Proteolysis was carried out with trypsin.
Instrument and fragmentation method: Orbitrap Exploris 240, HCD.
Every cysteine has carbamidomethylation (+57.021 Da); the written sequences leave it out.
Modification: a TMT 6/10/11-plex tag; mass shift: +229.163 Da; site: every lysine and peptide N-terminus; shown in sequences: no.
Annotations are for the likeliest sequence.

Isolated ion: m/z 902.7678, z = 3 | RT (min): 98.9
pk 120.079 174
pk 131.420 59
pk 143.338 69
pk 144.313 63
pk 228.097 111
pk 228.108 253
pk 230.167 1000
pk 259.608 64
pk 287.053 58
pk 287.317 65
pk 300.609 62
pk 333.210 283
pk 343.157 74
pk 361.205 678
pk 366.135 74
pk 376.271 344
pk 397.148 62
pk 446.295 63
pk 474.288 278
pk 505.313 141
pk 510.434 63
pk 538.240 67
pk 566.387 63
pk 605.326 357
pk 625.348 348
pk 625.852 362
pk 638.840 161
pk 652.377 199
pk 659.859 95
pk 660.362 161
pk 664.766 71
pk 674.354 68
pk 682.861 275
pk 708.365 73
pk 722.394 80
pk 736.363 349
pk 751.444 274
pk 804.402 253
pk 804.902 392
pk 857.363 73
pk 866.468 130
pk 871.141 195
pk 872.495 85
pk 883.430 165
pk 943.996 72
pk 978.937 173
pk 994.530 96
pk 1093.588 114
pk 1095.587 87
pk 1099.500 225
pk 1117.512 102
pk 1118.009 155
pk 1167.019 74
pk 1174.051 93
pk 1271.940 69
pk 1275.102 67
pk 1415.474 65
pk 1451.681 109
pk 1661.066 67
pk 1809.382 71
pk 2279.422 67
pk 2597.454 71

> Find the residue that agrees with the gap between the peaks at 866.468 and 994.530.
Gap 128.062: glutamine (Q), residue mass 128.059.

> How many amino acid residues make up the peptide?
The peptide has 19 residues.

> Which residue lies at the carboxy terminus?
K, that is, lysine.

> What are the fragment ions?
- y1, 376.271
- y2, 505.313
- y3, 652.377
- y4, 751.444
- y5, 866.468
- y6, 994.530
- y7, 1093.588
- y8++, 625.348
- y9++, 682.861
- y12++, 804.402
- b1, 361.205
- b2, 474.288
- b3, 605.326
- b4, 736.363
- b5, 883.430
- b7, 1099.500
- y9-NH3++, 674.354
- a1, 333.210
- a2, 446.295
- a4, 708.365
- internal VQD, 343.157
- immonium F, 120.079
- intact tag, 230.167
- y8++ iso1, 625.852
- y12++ iso1, 804.902

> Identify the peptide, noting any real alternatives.
- MIMMFTDGGEDRVQDVFEK: firm